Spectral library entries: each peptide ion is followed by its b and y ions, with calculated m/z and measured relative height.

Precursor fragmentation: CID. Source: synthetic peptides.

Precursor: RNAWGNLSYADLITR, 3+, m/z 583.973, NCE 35
[
mz 175.12, int 5, label y(1)+
mz 251.67, int 3, label y(4)++
mz 276.17, int 42, label y(2)+
mz 342.19, int 2, label b(3)+
mz 344.70, int 3, label y(6)++
mz 350.17, int 5, label b(6)++
mz 389.25, int 53, label y(3)+
mz 406.71, int 62, label b(7)++
mz 426.23, int 44, label y(7)++
mz 450.23, int 61, label b(8)++
mz 469.75, int 31, label y(8)++
mz 502.33, int 20, label y(4)+
mz 526.29, int 10, label y(9)++
mz 528.27, int 7, label b(4)+
mz 531.76, int 34, label b(9)++
mz 567.28, int 59, label b(10)++
mz 611.82, int 2, label y(11)++
mz 617.36, int 77, label y(5)+
mz 624.79, int 33, label b(11)++
mz 681.33, int 38, label b(12)++
mz 688.40, int 100, label y(6)+
mz 699.33, int 22, label b(6)+
mz 704.86, int 1, label y(12)++
mz 737.88, int 77, label b(13)++
mz 788.40, int 39, label b(14)++
mz 797.40, int 1, label y(14)++
mz 812.42, int 22, label b(7)+
mz 851.46, int 69, label y(7)+
mz 899.45, int 20, label b(8)+
mz 938.49, int 43, label y(8)+
mz 1051.58, int 1, label y(9)+
mz 1062.51, int 1, label b(9)+
]

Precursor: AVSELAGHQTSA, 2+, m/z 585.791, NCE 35
[
mz 177.09, int 11, label y(2)+
mz 258.14, int 5, label b(3)+
mz 278.13, int 5, label y(3)+
mz 383.20, int 5, label b(8)++
mz 387.19, int 7, label b(4)+
mz 406.19, int 7, label y(4)+
mz 447.23, int 2, label b(9)++
mz 457.22, int 2, label y(9)++
mz 497.75, int 61, label b(10)++
mz 500.27, int 36, label b(5)+
mz 541.27, int 100, label b(11)++
mz 543.25, int 9, label y(5)+
mz 550.27, int 14, label y(11)++
mz 571.31, int 34, label b(6)+
mz 600.27, int 43, label y(6)+
mz 628.33, int 7, label b(7)+
mz 671.31, int 32, label y(7)+
mz 765.39, int 14, label b(8)+
mz 784.39, int 9, label y(8)+
mz 893.45, int 18, label b(9)+
mz 913.44, int 5, label y(9)+
mz 994.50, int 82, label b(10)+
mz 1000.47, int 18, label y(10)+
]

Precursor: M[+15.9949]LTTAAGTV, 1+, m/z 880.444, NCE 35
[
mz 362.17, int 2, label b(3)+
mz 418.23, int 3, label y(5)+
mz 463.22, int 5, label b(4)+
mz 519.28, int 12, label y(6)+
mz 534.26, int 30, label b(5)+
mz 605.30, int 65, label b(6)+
mz 620.33, int 17, label y(7)+
mz 662.32, int 28, label b(7)+
mz 763.37, int 100, label b(8)+
]